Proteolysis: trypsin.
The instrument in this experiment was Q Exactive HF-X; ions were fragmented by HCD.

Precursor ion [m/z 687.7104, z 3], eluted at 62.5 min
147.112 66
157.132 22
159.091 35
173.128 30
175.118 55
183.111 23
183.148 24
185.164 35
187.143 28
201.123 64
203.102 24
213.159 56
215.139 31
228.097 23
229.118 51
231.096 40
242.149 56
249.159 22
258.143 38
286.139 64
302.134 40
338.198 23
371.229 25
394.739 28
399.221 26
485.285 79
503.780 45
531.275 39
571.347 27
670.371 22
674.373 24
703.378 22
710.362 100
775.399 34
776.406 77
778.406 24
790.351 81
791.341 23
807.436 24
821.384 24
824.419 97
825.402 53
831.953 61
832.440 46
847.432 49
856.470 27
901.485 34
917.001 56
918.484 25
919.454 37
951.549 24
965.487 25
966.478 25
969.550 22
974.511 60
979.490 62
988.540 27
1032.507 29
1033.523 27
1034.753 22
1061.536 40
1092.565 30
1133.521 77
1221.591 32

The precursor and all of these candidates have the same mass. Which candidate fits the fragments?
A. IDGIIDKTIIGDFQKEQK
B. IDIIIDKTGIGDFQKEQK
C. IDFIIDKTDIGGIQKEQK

Choose A, IDGIIDKTIIGDFQKEQK. Match counts for b and y ions: 13 for A, 9 for B and 6 for C.

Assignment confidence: 99%
Fragment annotation: 147.112 -> y1; 807.436 -> y6; 979.490 -> y8; 1092.565 -> y9; 831.953 -> y14²⁺; 917.001 -> y16²⁺; 974.511 -> y17²⁺; 229.118 -> b2; 286.139 -> b3; 399.221 -> b4; 856.470 -> b8; 969.550 -> b9; 485.285 -> b9²⁺; 951.549 -> b9-H2O; 201.123 -> a2; 258.143 -> a3; 371.229 -> a4